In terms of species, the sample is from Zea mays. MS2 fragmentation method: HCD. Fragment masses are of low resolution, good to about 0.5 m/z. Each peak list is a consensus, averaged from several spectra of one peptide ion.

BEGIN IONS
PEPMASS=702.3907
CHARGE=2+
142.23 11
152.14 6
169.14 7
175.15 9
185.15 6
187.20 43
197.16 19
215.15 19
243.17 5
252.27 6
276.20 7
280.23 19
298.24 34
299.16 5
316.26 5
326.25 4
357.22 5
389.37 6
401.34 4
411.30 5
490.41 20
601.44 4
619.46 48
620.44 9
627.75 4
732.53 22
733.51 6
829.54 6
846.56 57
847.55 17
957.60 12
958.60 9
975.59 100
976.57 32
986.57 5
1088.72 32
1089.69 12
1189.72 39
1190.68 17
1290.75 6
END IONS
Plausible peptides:
  LTTIENIETLTR (confidence 0.99)
Chemical formula: C60H106N16O22
Theoretical neutral mass: 1402.7668 Da
Cleavages seen: 11 of 11
Order not fixed by the main ion series: none
Fragment matches: [(975.59, "y8"), (846.56, "y7"), (619.46, "y5"), (187.20, "a2"), (1189.72, "y10"), (298.24, "b3-H2O"), (976.57, "y8 13C"), (1088.72, "y9"), (732.53, "y6"), (490.41, "y4"), (215.15, "b2"), (197.16, "b2-H2O"), (1190.68, "y10 13C"), (847.55, "y7 13C"), (1089.69, "y9 13C"), (957.60, "y8-H2O"), (175.15, "y1"), (620.44, "y5 13C"), (276.20, "y2"), (733.51, "y6 13C"), (1290.75, "y11"), (389.37, "y3"), (829.54, "y7-NH3"), (411.30, "b4-H2O"), (316.26, "b3"), (601.44, "y5-H2O"), (401.34, "a4")]